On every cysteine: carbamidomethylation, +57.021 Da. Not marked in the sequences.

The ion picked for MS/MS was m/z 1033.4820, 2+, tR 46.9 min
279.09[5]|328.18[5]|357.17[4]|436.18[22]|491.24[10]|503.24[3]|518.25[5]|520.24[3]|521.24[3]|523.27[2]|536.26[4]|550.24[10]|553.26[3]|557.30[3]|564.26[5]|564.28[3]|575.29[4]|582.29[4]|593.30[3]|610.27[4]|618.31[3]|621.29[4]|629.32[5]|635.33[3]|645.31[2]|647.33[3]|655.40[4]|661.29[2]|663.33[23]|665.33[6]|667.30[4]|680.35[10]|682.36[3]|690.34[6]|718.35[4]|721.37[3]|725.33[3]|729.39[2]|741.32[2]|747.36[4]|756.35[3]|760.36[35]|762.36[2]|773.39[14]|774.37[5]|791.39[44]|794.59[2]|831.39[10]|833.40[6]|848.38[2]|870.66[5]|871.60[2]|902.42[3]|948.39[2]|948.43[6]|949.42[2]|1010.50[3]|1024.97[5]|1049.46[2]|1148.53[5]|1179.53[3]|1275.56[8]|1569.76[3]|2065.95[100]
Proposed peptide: VATYDLQPEMSAPQVCEK (0.99)
Elemental formula: C88H140N22O31S2; Monoisotopic mass: 2064.9496 Da; Bonds covered: 9 of 17; Observed mass: 2064.949 Da; Residues the ladder does not order: V1-A2, T3-D5, P8-E9, P13-V15, C16-K18
What each peak is: 436.18 is y3, 550.24 is b5, 635.33 is a6, 645.31 is y5-H2O, 663.33 is b6, 760.36 is y6, 773.39 is b7-H2O, 774.37 is b7-NH3, 791.39 is b7, 831.39 is y7, 948.43 is y16++, 1024.97 is prec-NH3++, 1049.46 is y9, 1148.53 is b10, 1275.56 is y11, 2065.95 is prec

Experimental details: The peptides come from proteins digested with trypsin.